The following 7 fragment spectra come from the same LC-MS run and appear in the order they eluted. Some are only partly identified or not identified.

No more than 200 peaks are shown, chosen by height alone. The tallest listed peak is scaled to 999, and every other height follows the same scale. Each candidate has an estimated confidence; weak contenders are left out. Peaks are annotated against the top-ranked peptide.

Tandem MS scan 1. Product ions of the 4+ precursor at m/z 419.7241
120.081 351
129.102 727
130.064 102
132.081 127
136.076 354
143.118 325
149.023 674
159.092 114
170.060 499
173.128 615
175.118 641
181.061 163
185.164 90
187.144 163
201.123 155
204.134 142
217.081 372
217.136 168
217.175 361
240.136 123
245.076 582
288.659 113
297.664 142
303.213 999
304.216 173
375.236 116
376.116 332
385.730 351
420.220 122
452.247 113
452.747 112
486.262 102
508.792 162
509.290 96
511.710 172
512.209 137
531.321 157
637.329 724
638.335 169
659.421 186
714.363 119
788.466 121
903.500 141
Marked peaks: 303.21 y2, 175.12 y1, 245.08 b2, 217.08 a2, 385.73 y6-H2O^2, 376.12 b3, 659.42 y5, 304.22 y2 13C, 508.79 y8^2, 531.32 y4, 903.50 y7, 788.47 y6, 452.25 y7^2, 452.75 y7^2 13C, 509.29 y8^2 13C
Match: DEMIAVLDEKLDKR via the M+1 peak, probability 0.99
Explained intensity: 39%; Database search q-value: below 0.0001; Species: Streptococcus mutans

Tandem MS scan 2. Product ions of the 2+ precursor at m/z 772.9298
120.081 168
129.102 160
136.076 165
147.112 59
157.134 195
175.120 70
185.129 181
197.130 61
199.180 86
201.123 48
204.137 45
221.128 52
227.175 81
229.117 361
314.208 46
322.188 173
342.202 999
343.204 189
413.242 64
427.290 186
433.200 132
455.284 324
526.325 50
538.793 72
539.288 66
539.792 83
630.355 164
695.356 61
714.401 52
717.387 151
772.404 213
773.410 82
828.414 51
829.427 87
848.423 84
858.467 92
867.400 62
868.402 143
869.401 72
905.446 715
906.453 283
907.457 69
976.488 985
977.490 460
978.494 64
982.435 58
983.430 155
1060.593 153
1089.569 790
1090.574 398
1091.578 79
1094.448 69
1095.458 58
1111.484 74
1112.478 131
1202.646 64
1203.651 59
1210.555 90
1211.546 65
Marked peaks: 342.20 b3, 976.49 y9, 1089.57 y10, 905.45 y8, 977.49 y9 13C, 1090.57 y10 13C, 229.12 b2, 455.28 b4, 906.45 y8 13C, 157.13 int IA-CO, 343.20 b3 13C, 427.29 a4, 185.13 int IA, 630.36 y5, 717.39 y6, 199.18 int LI-CO, 848.42 y7, 227.18 int LI, 1091.58 y10 13C2, 175.12 y1, 907.46 y8 13C2, 1202.65 y11, 978.49 y9 13C2, 1203.65 y11 13C, 201.12 a2, 314.21 a3
Match: IDLIIAGMSPTKER via the M+1 peak, probability 0.99
Explained intensity: 70%; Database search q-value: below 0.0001; Species: Streptococcus mutans

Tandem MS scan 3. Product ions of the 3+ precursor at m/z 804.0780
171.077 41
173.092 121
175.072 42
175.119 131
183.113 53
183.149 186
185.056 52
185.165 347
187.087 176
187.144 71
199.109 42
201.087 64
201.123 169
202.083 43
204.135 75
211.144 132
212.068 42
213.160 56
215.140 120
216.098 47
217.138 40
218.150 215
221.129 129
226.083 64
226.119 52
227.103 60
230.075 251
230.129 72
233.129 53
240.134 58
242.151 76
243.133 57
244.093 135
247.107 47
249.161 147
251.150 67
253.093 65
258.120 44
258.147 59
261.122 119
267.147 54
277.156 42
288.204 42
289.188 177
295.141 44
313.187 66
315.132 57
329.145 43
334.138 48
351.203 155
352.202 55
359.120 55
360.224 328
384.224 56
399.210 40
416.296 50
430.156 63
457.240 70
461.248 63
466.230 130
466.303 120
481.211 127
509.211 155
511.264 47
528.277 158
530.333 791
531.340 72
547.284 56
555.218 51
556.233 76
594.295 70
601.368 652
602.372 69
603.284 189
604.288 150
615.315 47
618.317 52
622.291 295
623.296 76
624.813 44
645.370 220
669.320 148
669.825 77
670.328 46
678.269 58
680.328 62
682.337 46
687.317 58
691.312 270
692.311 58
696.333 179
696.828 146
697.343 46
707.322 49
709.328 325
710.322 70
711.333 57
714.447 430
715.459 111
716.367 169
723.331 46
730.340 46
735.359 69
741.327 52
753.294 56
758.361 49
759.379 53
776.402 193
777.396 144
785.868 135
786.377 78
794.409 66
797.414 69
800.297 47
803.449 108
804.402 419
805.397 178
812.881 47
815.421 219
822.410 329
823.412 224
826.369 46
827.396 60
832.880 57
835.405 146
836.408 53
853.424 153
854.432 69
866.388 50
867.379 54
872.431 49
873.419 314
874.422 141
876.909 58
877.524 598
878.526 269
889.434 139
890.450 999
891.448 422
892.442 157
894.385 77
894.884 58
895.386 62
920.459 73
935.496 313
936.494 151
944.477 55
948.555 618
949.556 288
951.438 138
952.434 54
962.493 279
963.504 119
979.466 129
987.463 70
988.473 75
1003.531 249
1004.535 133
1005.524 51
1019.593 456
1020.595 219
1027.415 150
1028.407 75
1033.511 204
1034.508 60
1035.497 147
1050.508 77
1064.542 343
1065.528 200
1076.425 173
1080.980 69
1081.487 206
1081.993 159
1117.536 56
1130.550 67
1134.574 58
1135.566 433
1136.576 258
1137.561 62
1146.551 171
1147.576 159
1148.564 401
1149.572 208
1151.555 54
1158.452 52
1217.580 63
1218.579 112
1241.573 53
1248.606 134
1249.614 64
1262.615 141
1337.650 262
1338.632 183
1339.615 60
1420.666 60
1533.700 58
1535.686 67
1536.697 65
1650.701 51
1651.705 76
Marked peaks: 530.33 y6, 601.37 y7, 948.56 y10, 877.52 y9, 1019.59 y11, 714.45 y8, 1148.56 b11, 360.22 y4, 949.56 y10 13C, 962.49 b9, 878.53 y9 13C, 1020.60 y11 13C, 815.42 b8, 218.15 y2, 1149.57 b11 13C, 696.33 b13^2, 289.19 y3, 716.37 y15-NH3^2, 201.12 y2-NH3, 528.28 b5, 696.83 b13^2 13C, 1262.62 b12, 963.50 b9 13C, 242.15 int LAG, 531.34 y6 13C, 457.24 b4, 797.41 b8-H2O, 602.37 y7 13C, 1130.55 b11-H2O, 313.19 int AGIA, 430.16 int ADNE, 227.10 b2-NH3, 258.15 int VAS, 240.13 int VAS-H2O, 1533.70 b15, 687.32 b13-H2O^2, 315.13 int NEA, 944.48 b9-H2O, 359.12 int DNE, 226.12 b2-H2O, 758.36 b15-H2O^2, 334.14 int FAD, 615.32 b6, 723.33 b14-NH3^2, 329.15 int N[Deamidated]NV, 171.08 b3-NH3^2, 399.21 b8-H2O^2
Match: KN[Deamidated]NVASVTFADNEAAYLAGIAAAK, probability 0.85; or KNN[Deamidated]VASVTFADNEAAYLAGIAAAK, probability 0.15
The peaks do not settle the modification site.
Mass error: -2.3 ppm; Explained intensity: 32%; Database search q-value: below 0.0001; Species: Streptococcus mutans

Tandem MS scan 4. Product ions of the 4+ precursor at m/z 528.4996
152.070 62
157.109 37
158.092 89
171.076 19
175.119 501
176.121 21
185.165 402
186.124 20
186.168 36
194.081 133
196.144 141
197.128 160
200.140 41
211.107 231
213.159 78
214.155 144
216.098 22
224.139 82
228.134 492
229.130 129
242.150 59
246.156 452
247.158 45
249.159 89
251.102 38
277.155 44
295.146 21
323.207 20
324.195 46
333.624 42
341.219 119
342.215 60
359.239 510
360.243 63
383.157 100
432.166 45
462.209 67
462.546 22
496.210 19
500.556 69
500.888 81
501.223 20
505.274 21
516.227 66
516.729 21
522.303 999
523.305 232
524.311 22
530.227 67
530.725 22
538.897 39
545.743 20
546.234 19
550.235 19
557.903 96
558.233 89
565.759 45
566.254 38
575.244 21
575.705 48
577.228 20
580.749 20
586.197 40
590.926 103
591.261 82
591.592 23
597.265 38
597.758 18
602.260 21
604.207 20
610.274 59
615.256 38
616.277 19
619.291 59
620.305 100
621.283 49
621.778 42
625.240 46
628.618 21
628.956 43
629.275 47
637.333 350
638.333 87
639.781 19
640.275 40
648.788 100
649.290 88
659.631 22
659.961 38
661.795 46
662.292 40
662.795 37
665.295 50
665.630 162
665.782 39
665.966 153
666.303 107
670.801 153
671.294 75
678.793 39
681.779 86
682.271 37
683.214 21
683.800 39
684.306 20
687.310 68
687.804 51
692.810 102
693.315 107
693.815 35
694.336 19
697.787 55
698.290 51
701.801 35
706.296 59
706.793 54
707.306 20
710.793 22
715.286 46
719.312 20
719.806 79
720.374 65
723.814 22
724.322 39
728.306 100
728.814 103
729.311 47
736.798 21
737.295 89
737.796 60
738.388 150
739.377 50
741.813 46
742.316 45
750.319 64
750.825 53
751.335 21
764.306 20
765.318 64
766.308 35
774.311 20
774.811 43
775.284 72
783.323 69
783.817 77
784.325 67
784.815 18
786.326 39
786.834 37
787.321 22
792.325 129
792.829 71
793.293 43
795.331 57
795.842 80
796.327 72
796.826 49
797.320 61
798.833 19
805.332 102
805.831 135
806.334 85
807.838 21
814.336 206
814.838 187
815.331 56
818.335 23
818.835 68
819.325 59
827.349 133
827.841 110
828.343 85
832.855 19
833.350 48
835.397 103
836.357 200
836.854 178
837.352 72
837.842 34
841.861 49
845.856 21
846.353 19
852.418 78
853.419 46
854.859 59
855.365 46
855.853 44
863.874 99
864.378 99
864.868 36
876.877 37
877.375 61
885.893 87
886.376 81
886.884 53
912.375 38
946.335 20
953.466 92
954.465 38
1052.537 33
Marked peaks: 522.30 y4, 359.24 y3, 175.12 y1, 228.13 b2, 246.16 y2, 185.17 int LV-CO, 637.33 y5, 523.31 y4 13C, 211.11 b2-NH3, 836.36 y14^2, 836.85 y14^2 13C, 738.39 y6, 214.16 int QL-CO, 827.35 y14-H2O^2, 229.13 y2-NH3, 341.22 b3, 827.84 y14-NH3^2, 835.40 y7-NH3, 620.31 y5-NH3, 953.47 y8, 158.09 y1-NH3, 249.16 int YL-CO, 885.89 y15^2, 638.33 y5 13C, 828.34 y14-NH3^2 13C, 852.42 y7, 213.16 int LV, 837.35 y14^2 13C2, 720.37 y6-H2O, 765.32 b7, 750.32 y12^2, 360.24 y3 13C, 877.38 y15-NH3^2, 342.22 y3-NH3, 242.15 int QL, 750.83 y12^2 13C, 741.81 y12-NH3^2, 324.20 b3-NH3, 853.42 y7 13C, 742.32 y12-NH3^2 13C, 247.16 y2 13C, 277.16 int YL, 200.14 a2, 912.38 b8, 954.47 y8 13C, 157.11 y1-H2O, 876.88 y15-H2O^2, 186.17 int LV-CO 13C, 1052.54 y9, 216.10 int TN, 524.31 y4 13C2, 807.84 y13^2, 295.15 int FF, 176.12 y1 13C, 505.27 y4-NH3, 323.21 b3-H2O, 798.83 y13-H2O^2
Match: VQLVGDDFFVTNTDYLAR with a calcium ion in place of two protons (+37.947 Da); the site is not settled, probability 0.90
Species: Streptococcus mutans

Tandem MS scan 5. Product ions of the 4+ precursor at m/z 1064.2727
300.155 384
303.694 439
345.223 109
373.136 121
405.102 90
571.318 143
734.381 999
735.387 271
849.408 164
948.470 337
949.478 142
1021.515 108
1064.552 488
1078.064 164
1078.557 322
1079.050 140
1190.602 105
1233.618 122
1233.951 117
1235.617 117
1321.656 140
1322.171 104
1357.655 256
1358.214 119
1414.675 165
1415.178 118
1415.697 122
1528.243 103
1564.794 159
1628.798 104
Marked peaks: 734.38 y6, 300.16 b3, 948.47 y8, 1078.56 y20^2 13C, 735.39 y6 13C, 1414.68 y26^2, 1078.06 y20^2, 849.41 y7, 571.32 y5, 949.48 y8 13C, 1079.05 y20^2 13C2, 1321.66 y24^2, 1415.18 y26^2 13C, 1235.62 y11, 345.22 y3, 1021.52 y19^2
Match: LADEQ[Deamidated]EAEIEALLDAKEDDLPRPSAQGLGMVVDYPEGLR, probability 0.25; or LADEQEAEIEALLDAKEDDLPRPSAQGLGMVVDYPEGLR via the M+1 peak, probability 0.10

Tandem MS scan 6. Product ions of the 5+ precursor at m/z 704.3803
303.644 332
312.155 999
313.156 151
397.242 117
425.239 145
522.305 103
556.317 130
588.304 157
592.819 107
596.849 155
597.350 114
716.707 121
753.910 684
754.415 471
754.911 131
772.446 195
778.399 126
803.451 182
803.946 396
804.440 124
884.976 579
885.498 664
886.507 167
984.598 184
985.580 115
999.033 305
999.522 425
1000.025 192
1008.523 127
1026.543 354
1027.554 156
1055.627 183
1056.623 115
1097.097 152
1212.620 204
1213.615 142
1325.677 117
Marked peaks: no ion series assigned
Match: unidentified

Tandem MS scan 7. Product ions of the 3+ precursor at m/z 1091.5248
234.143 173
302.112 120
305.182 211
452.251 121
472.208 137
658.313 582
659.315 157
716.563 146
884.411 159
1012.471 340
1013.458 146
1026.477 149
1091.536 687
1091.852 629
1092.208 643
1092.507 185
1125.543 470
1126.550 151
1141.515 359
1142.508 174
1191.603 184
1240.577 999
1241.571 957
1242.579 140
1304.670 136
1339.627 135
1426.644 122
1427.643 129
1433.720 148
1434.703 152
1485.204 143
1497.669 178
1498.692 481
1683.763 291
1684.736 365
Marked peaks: 1240.58 b11, 1241.57 b11 13C, 658.31 b6, 1125.54 b10, 1012.47 b9, 1683.76 b15, 305.18 y3, 1191.60 y11, 1497.67 b13, 234.14 y2, 884.41 b8, 659.32 b6 13C, 1434.70 y26-H2O^2, 1126.55 b10 13C, 1433.72 y13, 1242.58 b11 13C2, 1304.67 y12, 1427.64 b12 13C, 1426.64 b12, 452.25 y4, 302.11 int DW
Match: VSAERDPEQIDWAADGVEIVLEATGFFASK with a sodium ion in place of a proton (+21.982 Da) (unlocalised), probability 0.40

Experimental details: The sample derives from Streptococcus mutans serotype C. Experimental condition: material: cytoplasmic membrane; medium: Terleckyj defined medium; genotype: srtA deletion. The peptides result from digestion with trypsin. The peptides were measured on Q Exactive HF.